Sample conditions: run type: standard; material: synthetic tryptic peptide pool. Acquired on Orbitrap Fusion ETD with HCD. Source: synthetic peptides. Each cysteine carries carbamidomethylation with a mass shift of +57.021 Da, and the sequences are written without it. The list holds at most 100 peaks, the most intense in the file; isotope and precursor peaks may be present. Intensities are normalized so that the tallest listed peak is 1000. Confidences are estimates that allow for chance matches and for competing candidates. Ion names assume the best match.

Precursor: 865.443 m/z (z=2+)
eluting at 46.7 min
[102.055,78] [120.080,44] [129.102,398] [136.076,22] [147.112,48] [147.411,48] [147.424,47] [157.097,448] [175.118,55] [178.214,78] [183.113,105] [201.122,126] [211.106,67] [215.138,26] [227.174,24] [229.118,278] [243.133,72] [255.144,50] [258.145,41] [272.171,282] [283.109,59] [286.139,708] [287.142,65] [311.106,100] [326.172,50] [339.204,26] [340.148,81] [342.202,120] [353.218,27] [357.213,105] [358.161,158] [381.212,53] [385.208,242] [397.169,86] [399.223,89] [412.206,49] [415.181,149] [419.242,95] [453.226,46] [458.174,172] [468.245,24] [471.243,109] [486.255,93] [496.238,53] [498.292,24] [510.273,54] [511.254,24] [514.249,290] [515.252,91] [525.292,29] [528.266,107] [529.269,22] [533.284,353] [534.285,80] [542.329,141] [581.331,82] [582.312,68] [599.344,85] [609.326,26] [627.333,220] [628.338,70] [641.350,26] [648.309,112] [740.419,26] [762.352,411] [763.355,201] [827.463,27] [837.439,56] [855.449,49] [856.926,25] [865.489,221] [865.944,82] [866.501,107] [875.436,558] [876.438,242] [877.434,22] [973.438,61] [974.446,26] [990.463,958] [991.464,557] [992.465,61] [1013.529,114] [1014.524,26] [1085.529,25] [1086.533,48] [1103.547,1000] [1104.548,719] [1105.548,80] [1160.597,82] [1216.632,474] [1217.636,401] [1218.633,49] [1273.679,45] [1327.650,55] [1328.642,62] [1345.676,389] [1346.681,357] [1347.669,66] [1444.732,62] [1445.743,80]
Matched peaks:
imm(E) 102.055
imm(F) 120.080
a2 129.102
b2 157.097
y1 175.118
int. VE-CO 201.122
int. VE-H2O 211.106
int. EI-CO 215.138
int. II 227.174
int. VE 229.118
int. EI 243.133
y2-NH3 255.144
a3 258.145
y2 272.171
b3 286.139
b3 iso1 287.142
int. EVE-H2O 340.148
int. VEI 342.202
a4 357.213
int. EVE 358.161
b4 385.208
y3 419.242
int. EVEI 471.243
a5 486.255
b5-H2O 496.238
b5 514.249
b5 iso1 515.252
y4 533.284
y4 iso1 534.285
a6 599.344
b6-H2O 609.326
b6 627.333
b6 iso1 628.338
y5 648.309
b7 740.419
y6 762.352
y6 iso1 763.355
b8-H2O 837.439
b8 855.449
parent-NH3 2+ 856.926
y7 875.436
y7 iso1 876.438
y7 iso2 877.434
y8-NH3 973.438
y8-NH3 iso1 974.446
y8 990.463
y8 iso1 991.464
y8 iso2 992.465
y9-H2O 1085.529
y9 1103.547
y9 iso1 1104.548
y9 iso2 1105.548
y10 1216.632
y10 iso1 1217.636
y10 iso2 1218.633
y11-NH3 1328.642
y11 1345.676
y11 iso1 1346.681
y11 iso2 1347.669
y12 1444.732
y12 iso1 1445.743
Peptide call: GVEVEIIDINDNFPR
Confidence: 99%
Chemical formula: C76H120N20O26
Theoretical neutral mass: 1728.8683 Da
Intensity explained: 82%
Bonds covered: 13 of 14
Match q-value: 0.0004
Precursor neutral mass: 1728.871 Da
Cleavage: one end was not made by the enzyme
Order not shown by the fragments: G1-V2